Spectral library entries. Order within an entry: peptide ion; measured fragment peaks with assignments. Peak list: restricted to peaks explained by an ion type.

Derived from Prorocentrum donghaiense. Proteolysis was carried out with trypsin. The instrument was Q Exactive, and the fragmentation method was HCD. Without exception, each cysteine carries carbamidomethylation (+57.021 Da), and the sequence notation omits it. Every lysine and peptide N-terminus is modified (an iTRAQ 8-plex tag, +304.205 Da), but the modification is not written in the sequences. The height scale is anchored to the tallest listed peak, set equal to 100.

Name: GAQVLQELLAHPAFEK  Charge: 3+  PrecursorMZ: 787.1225
- 101.071: 10 (imm Q)
- 102.055: 6 (imm E)
- 110.071: 100 (imm H)
- 141.102: 14 (internal PA-CO)
- 169.097: 12 (internal PA)
- 181.108: 7 (internal AH-CO)
- 209.103: 8 (internal AH)
- 235.119: 9 (internal HP)
- 242.148: 6 (internal LQ)
- 258.108: 14 (internal QE)
- 305.208: 12 (whole tag)
- 316.164: 5 (internal PAF)
- 362.231: 10 (b1)
- 371.190: 8 (internal LQE)
- 433.268: 10 (b2)
- 445.207: 4 (internal PAFE)
- 448.260: 7 (y5++)
- 451.318: 26 (y1)
- 507.782: 8 (y6-H2O++)
- 533.328: 4 (a3)
- 561.326: 29 (b3)
- 580.365: 7 (y2)
- 632.397: 5 (a4)
- 660.395: 33 (b4)
- 727.423: 14 (y3)
- 773.479: 29 (b5)
- 798.465: 12 (y4)
- 895.514: 58 (y5)
- 901.540: 11 (b6)
- 1014.566: 4 (y6-H2O)
- 1030.578: 33 (b7)
- 1103.607: 5 (y7)
- 1143.666: 22 (b8)
- 1256.756: 11 (b9)
- 1327.777: 14 (b10)
Posterior probability: 99%